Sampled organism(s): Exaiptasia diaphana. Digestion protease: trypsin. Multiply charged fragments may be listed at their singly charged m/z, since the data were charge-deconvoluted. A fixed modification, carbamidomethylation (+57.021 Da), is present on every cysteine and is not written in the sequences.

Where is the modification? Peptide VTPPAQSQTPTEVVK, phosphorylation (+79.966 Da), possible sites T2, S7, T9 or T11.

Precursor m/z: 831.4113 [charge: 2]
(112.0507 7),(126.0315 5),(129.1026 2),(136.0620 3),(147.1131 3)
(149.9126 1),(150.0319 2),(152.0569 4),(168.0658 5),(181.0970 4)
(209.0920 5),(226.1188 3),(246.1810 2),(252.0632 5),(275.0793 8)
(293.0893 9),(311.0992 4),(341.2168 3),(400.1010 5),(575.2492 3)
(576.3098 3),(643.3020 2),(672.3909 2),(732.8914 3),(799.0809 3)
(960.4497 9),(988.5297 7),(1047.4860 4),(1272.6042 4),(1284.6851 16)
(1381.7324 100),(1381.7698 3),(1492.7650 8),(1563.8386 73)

The observation of y9 at 988.5297, y12 at 1284.6851 and y13 at 1381.7324 is consistent with T2 and inconsistent with S7. T2, not T9, is consistent with y9 at 988.5297, y12 at 1284.6851 and y13 at 1381.7324. The assignment to T2 agrees with y9 at 988.5297, y12 at 1284.6851 and y13 at 1381.7324, while the assignment to T11 does not. The site of modification is T2; the peptide is VT(ph)PPAQSQTPTEVVK.

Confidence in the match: 99%
Annotated peaks:
  1381.7324 y13
  1284.6851 y12
  988.5297 y9
  147.1131 y1
  732.8914 y14-H3PO4++
  576.3098 b6-H3PO4
  672.3909 y6
  246.1810 y2
  129.1026 y1-H2O